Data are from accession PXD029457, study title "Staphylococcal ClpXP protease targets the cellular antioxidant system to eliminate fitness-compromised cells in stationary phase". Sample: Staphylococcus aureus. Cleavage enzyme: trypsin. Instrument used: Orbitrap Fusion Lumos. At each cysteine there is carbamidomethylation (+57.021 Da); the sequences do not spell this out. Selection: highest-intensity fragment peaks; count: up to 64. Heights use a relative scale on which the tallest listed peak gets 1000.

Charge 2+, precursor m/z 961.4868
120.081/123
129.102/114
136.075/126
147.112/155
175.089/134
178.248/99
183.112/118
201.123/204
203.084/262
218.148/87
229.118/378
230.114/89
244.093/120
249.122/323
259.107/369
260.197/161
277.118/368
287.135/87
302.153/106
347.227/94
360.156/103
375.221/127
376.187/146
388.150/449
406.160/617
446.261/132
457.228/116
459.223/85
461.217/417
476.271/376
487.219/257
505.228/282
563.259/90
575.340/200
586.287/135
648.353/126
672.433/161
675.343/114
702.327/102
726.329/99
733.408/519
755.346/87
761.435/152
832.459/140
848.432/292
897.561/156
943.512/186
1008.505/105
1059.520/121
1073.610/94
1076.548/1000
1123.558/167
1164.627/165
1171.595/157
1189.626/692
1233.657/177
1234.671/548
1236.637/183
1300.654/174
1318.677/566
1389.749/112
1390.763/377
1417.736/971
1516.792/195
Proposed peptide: EFEVVEIDLDGTVTDLK
Probability correct: 99%
Other contenders: none
Modified residues: none; Organism: Staphylococcus aureus; Observed mass: 1920.959 Da; Stretches of unproven order: E1-F2, D8-L9, G11-T12
Ion assignments:
  120.081 immonium F
  129.102 y1-H2O
  147.112 y1
  183.112 int TV-H2O
  201.123 int TV
  229.118 int EV
  249.122 a2
  259.107 b2-H2O
  260.197 y2
  277.118 b2
  375.221 y3
  376.187 int FEV
  388.150 b3-H2O
  406.160 b3
  457.228 int EVVE
  476.271 y4
  487.219 b4-H2O
  505.228 b4
  575.340 y5
  586.287 b5-H2O
  733.408 y7
  848.432 y8
  943.512 y9-H2O
  1059.520 y10-NH3
  1076.548 y10
  1189.626 y11
  1300.654 y12-H2O
  1318.677 y12
  1417.736 y13
  1516.792 y14